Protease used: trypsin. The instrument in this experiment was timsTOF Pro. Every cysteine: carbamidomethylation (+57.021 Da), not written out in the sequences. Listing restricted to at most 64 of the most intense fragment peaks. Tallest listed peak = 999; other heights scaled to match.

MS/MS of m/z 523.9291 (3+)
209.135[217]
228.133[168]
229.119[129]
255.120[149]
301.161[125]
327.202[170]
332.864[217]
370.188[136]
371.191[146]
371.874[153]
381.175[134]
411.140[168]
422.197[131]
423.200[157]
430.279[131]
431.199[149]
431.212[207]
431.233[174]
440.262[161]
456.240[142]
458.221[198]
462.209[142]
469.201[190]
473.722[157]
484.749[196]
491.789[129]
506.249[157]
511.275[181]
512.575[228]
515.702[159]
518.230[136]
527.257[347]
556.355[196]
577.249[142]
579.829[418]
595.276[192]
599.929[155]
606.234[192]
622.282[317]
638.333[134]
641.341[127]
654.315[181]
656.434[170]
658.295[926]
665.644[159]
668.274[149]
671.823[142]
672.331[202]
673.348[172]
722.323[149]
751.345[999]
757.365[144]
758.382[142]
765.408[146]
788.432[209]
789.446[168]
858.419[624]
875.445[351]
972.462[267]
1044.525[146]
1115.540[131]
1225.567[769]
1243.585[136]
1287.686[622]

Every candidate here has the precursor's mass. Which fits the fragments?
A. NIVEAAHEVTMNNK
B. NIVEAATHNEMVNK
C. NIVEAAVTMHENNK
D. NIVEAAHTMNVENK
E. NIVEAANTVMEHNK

E
b and y ions that find a matching peak: 8 for A, 7 for B, 7 for C, 7 for D and 11 for E.

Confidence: 99%
Ion assignments:
658.295: y5
1225.567: y11-18
858.419: y7
527.257: y4
622.282: y11^2
972.462: y8
672.331: y12^2 isotope
327.202: b3
228.133: b2
371.191: VEAA internal
757.365: y6
456.240: b4
671.823: y12^2
370.188: y6-18^2
1243.585: y11